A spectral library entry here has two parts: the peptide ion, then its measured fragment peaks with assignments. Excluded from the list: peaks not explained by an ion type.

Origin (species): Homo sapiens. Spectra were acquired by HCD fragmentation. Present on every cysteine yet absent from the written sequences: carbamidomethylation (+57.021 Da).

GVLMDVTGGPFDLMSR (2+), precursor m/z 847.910
-----
129.103 | 282 "a2"
175.119 | 77 "y1"
217.138 | 68 "internal LM-CO"
245.130 | 81 "internal LM"
270.181 | 438 "b3"
360.158 | 290 "internal LMD"
393.190 | 125 "y3"
506.276 | 581 "y4"
865.424 | 295 "y7"
922.447 | 313 "y8"
979.465 | 924 "y9"
1080.516 | 1000 "y10"
1179.583 | 106 "y11"
1294.605 | 347 "y12"
-----
ID confidence: high, 90%

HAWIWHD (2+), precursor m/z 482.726
-----
110.073 | 1000 "imm(H)"
159.093 | 87 "imm(W)"
181.110 | 274 "a2"
209.105 | 533 "b2"
253.095 | 86 "y2-H2O"
258.126 | 63 "internal AW"
271.106 | 508 "y2"
272.177 | 33 "internal WI-CO"
296.154 | 49 "internal WH-CO"
300.173 | 48 "internal WI"
324.148 | 99 "internal WH"
371.210 | 51 "internal AWI"
377.175 | 83 "b3-H2O"
395.185 | 209 "b3"
416.206 | 10 "b6²⁺"
437.232 | 34 "internal IWH"
439.175 | 12 "y3-H2O"
457.186 | 209 "y3"
473.721 | 12 "parent-H2O²⁺"
480.275 | 45 "a4"
508.271 | 171 "b4"
557.289 | 11 "internal AWIW"
570.267 | 44 "y4"
623.311 | 31 "internal WIWH"
666.356 | 84 "a5"
694.353 | 116 "b5"
756.352 | 156 "y5"
827.388 | 98 "y6"
-----
ID confidence: very high, 99%

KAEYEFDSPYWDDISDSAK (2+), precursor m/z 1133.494
-----
120.081 | 120 "imm(F)"
129.102 | 447 "y1-H2O"
130.086 | 118 "y1-NH3"
136.076 | 277 "imm(Y)"
147.112 | 236 "y1"
200.139 | 180 "b2"
201.087 | 118 "internal AE"
218.149 | 131 "y2"
277.116 | 112 "internal EF"
293.112 | 206 "internal EY"
305.181 | 522 "y3"
311.171 | 223 "b3-H2O"
329.181 | 289 "b3"
348.154 | 94 "internal SPY"
364.149 | 128 "internal AEY"
420.207 | 196 "y4"
422.155 | 96 "internal EYE"
492.246 | 247 "b4"
493.194 | 96 "internal AEYE"
507.241 | 592 "y5"
620.324 | 445 "y6"
621.282 | 342 "b5"
677.258 | 158 "internal PYWDD"
735.348 | 452 "y7"
768.354 | 315 "b6"
850.376 | 389 "y8"
883.381 | 989 "b7"
952.405 | 136 "b8-H2O"
970.410 | 472 "b8"
1036.457 | 341 "y9"
1124.494 | 368 "parent-H2O²⁺"
1199.518 | 135 "y10"
1230.526 | 200 "b10"
1296.573 | 1000 "y11"
1383.601 | 863 "y12"
1416.603 | 156 "b11"
1498.635 | 364 "y13"
1531.646 | 161 "b12"
1645.704 | 473 "y14"
1759.755 | 100 "b14"
1774.744 | 163 "y15"
1775.761 | 215 "y15 isotope"
1937.797 | 186 "y16"
1961.790 | 124 "b16"
-----
ID confidence: very high, 99%